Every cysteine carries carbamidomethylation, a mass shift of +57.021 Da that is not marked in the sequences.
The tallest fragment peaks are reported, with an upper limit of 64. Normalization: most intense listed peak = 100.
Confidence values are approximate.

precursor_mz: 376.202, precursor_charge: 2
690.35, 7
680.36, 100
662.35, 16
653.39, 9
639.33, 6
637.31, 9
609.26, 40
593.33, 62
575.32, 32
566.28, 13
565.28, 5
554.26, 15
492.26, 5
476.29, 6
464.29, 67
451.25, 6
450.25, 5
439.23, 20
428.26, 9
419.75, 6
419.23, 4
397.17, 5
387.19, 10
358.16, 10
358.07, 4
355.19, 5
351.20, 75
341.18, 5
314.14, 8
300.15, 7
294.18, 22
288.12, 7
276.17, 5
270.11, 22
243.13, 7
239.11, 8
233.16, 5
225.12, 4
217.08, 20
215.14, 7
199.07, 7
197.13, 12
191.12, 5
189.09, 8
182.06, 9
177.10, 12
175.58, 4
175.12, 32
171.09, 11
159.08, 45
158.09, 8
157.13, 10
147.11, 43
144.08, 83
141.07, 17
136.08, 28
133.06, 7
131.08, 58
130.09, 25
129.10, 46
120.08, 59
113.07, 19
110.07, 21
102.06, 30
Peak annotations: 147.11 -> y1 +K | 294.18 -> y2 +F | 351.20 -> y3 +G | 464.29 -> y4 +L | 593.33 -> y5 +E | 680.36 -> y6 +S | 159.08 -> b2 +AS | 288.12 -> b3 +E | 129.10 -> y1-H2O | 130.09 -> y1-NH3 | 276.17 -> y2-H2O | 575.32 -> y5-H2O | 662.35 -> y6-H2O | 141.07 -> b2-H2O | 270.11 -> b3-H2O | 131.08 -> a2 | 189.09 -> int SE-CO | 199.07 -> int SE-H2O | 215.14 -> int EL-CO | 217.08 -> int SE | 225.12 -> int EL-H2O | 243.13 -> int EL | 300.15 -> int ELG | 387.19 -> int SELG | 102.06 -> imm(E) | 120.08 -> imm(F)
Rank 1: ASELGFK, probability 99%
Formula: C34H54N8O11
Calculated monoisotopic mass: 750.3912 Da
Intensity explained: 63%
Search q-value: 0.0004
Species: Mycobacterium tuberculosis
Stretches of unproven order: none

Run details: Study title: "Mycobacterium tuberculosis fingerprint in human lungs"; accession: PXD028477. Species in the dataset: Homo sapiens and Mycobacterium tuberculosis H37Rv. The sample: material: exhaled breath condensate; extract: total protein, trypsin digest. The proteins were cleaved with trypsin. Note that the instrument was Q Exactive HF-X.